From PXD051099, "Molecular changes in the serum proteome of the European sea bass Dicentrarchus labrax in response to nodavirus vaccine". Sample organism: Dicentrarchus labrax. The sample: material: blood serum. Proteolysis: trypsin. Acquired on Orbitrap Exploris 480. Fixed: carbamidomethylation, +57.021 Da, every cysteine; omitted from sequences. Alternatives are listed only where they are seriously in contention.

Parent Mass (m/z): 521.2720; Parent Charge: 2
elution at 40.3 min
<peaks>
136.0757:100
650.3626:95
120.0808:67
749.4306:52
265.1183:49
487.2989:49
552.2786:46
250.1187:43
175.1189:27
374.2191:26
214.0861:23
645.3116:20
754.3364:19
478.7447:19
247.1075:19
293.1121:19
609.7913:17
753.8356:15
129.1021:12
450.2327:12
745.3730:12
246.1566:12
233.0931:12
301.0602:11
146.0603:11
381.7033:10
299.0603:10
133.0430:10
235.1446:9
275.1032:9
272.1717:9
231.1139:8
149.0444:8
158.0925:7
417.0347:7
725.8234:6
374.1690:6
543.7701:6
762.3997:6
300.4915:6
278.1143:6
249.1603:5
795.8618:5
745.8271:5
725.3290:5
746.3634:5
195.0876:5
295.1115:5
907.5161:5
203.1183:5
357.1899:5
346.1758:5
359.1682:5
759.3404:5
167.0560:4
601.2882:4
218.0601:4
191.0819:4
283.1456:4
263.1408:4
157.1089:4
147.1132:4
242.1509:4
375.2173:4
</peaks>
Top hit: YEVYQLAR
Probability: 0.90
Modified residues: none
Precursor mass error: +0.3 ppm
Share of listed intensity explained: 44%
Bonds covered: 5 of 7
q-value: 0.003
Species: Dicentrarchus labrax
Measured neutral mass: 1040.529 Da
Order taken from the database: Y1-E2, Q5-L6
Assignments:
  175.1189 y_1
  246.1566 y_2
  487.2989 y_4
  650.3626 y_5
  749.4306 y_6
  375.2173 y_6(2+)
  293.1121 b_2
  157.1089 y_1-H2O
  158.0925 y_1-NH3
  275.1032 b_2-H2O
  374.1690 b_3-H2O
  265.1183 a_2
  235.1446 internal VY-CO
  242.1509 internal QL
  263.1408 internal VY
  136.0757 imm. Y